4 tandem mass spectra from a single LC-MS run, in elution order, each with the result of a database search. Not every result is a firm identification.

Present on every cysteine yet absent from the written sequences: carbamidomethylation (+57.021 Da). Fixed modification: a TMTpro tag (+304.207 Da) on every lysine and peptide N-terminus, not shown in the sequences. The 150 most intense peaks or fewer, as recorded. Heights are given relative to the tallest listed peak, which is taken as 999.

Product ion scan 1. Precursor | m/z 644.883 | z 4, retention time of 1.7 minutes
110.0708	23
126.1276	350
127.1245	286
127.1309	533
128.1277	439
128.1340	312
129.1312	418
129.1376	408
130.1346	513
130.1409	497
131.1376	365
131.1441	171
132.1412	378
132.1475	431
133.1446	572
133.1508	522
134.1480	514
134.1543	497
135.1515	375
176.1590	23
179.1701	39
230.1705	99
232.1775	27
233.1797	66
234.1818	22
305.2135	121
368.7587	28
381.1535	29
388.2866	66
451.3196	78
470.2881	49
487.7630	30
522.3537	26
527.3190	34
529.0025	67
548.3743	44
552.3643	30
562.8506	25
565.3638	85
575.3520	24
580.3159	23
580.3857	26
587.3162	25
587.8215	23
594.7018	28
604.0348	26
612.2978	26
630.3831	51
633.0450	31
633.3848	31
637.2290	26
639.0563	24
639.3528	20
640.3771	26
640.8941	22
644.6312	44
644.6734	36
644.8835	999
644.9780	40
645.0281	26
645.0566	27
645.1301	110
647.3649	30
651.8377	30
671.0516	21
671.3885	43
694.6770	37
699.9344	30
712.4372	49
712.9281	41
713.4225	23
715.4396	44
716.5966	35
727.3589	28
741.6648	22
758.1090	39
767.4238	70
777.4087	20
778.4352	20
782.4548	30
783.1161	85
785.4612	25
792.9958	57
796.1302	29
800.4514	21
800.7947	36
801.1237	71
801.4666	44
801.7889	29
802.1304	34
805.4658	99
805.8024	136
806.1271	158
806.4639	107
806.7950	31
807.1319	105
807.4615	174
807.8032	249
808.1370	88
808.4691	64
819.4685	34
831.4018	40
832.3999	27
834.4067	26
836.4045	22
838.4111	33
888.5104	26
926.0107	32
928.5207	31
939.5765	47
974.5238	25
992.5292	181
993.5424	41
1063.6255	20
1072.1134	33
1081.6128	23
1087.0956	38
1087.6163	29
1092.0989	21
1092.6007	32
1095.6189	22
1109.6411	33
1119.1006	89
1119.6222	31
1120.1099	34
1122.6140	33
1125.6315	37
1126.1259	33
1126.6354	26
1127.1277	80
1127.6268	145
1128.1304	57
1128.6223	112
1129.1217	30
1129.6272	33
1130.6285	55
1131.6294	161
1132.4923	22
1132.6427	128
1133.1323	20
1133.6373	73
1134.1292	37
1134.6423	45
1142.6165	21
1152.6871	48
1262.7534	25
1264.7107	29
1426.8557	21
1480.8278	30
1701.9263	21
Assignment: KSDGGVKPQSN[+0.9840]NK
Reliability: 95%
Chemical formula: C87[13C]28H194N22[15N]8O34
Bond coverage: 8 of 12
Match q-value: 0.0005
Stretches of unproven order: K1-D3, P8-Q9
Marked peaks:
mz,ion
126.1276,reporter
127.1245,reporter
127.1309,reporter
128.1277,reporter
128.1340,reporter
129.1312,reporter
129.1376,reporter
130.1346,reporter
130.1409,reporter
131.1376,reporter
131.1441,reporter
132.1412,reporter
132.1475,reporter
133.1446,reporter
133.1508,reporter
134.1480,reporter
134.1543,reporter
135.1515,reporter
305.2135,cleaved tag
451.3196,y_1
470.2881,b_3(2+)
487.7630,y_6-18(2+)
527.3190,b_5(2+)
529.0025,b_7(3+)
565.3638,y_2
604.0348,b_9(3+)
633.0450,b_10(3+)
633.3848,b_10(3+) isotope
640.3771,precursor-18(4+)
644.8835,precursor(4+)
671.3885,b_11(3+)
712.9281,y_7(2+)
767.4238,y_4
782.4548,y_9-17(2+)
792.9958,b_7(2+)
819.4685,y_10(2+)
939.5765,b_3
974.5238,y_6-18
992.5292,y_6
1063.6255,b_12(2+)
1152.6871,b_6

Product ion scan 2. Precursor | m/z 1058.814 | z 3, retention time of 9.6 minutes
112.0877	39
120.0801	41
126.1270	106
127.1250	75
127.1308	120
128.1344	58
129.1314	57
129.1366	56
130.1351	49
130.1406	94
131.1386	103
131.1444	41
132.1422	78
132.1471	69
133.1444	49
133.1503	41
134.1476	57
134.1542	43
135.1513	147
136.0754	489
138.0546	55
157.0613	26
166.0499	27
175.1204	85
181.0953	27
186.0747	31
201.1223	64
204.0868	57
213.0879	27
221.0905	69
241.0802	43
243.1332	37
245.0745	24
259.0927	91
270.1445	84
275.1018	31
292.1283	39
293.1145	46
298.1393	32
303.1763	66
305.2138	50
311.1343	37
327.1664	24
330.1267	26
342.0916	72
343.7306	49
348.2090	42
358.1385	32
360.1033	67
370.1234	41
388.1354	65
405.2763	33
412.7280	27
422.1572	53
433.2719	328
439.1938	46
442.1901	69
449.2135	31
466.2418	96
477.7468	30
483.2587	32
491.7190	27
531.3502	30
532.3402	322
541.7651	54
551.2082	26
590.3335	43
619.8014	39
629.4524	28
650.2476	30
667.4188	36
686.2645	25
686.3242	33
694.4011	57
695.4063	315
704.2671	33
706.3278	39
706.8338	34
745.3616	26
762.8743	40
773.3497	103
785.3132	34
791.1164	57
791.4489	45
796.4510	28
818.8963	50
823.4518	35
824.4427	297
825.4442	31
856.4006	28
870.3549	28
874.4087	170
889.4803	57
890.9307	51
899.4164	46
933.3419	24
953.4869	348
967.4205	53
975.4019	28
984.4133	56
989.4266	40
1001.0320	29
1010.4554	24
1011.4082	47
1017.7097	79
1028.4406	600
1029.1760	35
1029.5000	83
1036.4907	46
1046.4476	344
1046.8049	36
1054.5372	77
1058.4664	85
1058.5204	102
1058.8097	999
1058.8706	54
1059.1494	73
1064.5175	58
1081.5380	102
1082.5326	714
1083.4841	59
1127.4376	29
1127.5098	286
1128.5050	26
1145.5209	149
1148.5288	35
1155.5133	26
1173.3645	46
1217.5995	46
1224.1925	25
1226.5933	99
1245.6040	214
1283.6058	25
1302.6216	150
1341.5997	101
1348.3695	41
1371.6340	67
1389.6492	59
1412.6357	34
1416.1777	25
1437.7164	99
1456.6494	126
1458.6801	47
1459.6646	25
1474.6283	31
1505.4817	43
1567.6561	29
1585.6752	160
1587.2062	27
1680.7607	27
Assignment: none found

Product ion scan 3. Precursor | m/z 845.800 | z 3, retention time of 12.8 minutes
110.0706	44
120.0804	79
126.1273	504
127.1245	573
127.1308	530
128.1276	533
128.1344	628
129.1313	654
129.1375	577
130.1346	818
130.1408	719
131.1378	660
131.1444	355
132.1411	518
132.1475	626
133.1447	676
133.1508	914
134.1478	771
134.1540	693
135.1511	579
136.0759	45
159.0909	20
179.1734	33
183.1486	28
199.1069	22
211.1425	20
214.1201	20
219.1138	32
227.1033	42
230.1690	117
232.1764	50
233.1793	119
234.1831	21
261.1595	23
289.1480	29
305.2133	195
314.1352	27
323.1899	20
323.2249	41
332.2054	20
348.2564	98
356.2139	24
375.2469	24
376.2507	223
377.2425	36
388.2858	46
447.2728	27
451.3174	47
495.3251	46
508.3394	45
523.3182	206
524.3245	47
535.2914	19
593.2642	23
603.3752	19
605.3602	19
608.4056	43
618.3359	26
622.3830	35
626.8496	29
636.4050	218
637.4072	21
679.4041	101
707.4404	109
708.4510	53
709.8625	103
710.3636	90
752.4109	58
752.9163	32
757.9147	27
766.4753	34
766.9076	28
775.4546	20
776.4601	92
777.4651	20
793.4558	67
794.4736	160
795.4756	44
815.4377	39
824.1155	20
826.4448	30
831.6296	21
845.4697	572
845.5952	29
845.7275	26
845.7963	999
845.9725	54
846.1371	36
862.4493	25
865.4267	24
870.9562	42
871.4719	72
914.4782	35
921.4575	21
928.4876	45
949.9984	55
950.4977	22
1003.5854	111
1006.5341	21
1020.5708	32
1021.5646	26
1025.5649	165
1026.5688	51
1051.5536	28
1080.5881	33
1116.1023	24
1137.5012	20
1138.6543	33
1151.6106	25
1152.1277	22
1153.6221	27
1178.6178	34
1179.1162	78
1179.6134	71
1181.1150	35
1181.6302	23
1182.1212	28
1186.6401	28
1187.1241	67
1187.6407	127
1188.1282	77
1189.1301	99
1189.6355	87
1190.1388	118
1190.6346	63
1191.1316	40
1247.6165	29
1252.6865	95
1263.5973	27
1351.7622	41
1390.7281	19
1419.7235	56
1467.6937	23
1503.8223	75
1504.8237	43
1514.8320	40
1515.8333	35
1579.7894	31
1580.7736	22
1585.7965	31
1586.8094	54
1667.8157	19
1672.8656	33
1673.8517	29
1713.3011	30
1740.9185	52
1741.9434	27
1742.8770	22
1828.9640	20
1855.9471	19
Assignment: unassigned

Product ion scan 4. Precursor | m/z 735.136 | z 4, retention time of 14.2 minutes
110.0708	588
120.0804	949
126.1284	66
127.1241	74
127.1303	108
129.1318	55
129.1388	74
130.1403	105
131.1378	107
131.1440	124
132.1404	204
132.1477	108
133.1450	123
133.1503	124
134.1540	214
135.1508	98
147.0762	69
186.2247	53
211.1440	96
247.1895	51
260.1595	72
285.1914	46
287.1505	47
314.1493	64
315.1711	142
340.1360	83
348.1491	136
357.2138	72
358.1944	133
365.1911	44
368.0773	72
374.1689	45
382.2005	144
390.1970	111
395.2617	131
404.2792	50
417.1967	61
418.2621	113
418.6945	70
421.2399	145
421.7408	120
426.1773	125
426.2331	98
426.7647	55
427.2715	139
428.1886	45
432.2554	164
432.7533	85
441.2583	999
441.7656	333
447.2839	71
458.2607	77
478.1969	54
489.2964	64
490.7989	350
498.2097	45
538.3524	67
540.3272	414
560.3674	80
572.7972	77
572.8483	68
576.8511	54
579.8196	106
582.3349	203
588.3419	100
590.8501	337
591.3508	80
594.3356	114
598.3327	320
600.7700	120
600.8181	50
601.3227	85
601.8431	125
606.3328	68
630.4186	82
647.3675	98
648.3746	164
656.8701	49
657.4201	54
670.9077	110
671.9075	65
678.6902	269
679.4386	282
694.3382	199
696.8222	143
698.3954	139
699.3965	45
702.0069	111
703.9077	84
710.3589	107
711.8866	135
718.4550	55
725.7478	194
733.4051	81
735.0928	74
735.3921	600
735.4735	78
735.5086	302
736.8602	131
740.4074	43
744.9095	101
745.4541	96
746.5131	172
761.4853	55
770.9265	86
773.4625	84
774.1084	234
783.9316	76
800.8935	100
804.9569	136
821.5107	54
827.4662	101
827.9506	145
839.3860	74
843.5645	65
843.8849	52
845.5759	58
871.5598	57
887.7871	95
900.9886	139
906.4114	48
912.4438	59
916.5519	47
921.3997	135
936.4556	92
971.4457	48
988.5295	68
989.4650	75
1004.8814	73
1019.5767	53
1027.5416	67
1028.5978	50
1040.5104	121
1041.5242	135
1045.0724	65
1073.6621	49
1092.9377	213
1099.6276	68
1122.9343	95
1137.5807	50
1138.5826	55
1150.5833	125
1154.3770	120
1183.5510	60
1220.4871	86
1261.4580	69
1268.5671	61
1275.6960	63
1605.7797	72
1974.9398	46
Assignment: AALPSHVVTMLDNFPTNLHPMSQL
Reliability: 50%
Marked peaks:
mz,ion
110.0708,H immonium
120.0804,F immonium
126.1284,reporter
127.1241,reporter
127.1303,reporter
129.1318,reporter
129.1388,reporter
130.1403,reporter
131.1378,reporter
131.1440,reporter
132.1404,reporter
132.1477,reporter
133.1450,reporter
133.1503,reporter
134.1540,reporter
135.1508,reporter
260.1595,y_2
365.1911,internal NLH
426.2331,internal PTNL
432.2554,b_6-18(2+)
432.7533,b_6-18(2+) isotope
441.2583,b_6(2+)
447.2839,b_2
490.7989,b_7(2+)
540.3272,b_8(2+)
560.3674,b_3
590.8501,b_9(2+)
591.3508,b_9(2+) isotope
647.3675,b_10-18(2+)
657.4201,b_4
694.3382,y_6-18
703.9077,b_11-18(2+)
900.9886,b_14(2+)
1040.5104,y_9
1137.5807,y_10
1138.5826,y_10 isotope

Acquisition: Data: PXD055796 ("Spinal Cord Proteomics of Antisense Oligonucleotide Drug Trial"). Origin (species): Homo sapiens. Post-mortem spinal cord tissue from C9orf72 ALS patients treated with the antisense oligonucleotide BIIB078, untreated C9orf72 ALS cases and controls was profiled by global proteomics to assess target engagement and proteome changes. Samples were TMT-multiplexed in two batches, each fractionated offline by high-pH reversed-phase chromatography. Protease used: trypsin. Note that the data were acquired on Orbitrap Astral with HCD fragmentation.